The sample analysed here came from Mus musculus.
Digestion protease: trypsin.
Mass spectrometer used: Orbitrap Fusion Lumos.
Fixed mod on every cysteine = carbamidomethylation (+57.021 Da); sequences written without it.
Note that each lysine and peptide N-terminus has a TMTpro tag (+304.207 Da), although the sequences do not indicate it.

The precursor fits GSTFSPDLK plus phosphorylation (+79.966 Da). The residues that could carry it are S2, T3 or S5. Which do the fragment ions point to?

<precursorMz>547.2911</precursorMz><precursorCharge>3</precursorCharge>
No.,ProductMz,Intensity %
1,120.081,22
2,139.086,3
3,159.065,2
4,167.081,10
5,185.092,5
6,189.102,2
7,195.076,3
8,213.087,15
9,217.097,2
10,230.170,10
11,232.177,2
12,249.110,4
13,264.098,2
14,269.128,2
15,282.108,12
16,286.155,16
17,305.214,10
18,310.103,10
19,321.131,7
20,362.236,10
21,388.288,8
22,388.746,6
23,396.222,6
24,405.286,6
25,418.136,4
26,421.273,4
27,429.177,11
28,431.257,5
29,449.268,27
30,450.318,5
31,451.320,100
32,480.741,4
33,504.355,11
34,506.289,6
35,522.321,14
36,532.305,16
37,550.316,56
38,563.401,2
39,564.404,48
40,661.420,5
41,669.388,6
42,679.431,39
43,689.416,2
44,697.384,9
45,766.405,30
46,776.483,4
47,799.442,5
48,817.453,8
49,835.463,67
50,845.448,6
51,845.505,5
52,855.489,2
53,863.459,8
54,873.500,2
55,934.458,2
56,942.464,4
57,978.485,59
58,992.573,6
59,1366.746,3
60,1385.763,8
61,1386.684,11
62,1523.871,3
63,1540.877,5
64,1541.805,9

ion(s): b3 at 550.316 and b4 at 697.384 | fits: S5 | does not fit: T3. The site that agrees with b2 at 449.268, b3 at 550.316 and b4 at 697.384 is S5 and not S2. The location is S5: GSTFS[+79.9663]PDLK.

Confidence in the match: confident
Peak labels:
- y1, 451.320
- b7-98, 978.485
- b3, 550.316
- y2, 564.404
- y3, 679.431
- b5-98, 766.405
- b2, 449.268
- F immonium, 120.081
- b3-18, 532.305
- int. PD, 213.087
- a3, 522.321
- intact tag, 305.214
- b1, 362.236
- b4, 697.384
- b6-98, 863.459
- a4, 669.388
- y4^2+, 388.746
- y6-98, 992.573
- y5-98, 845.505
- int. PD-28, 185.092
- b2-18, 431.257
- y3-18, 661.420
- a2, 421.273
- y4, 776.483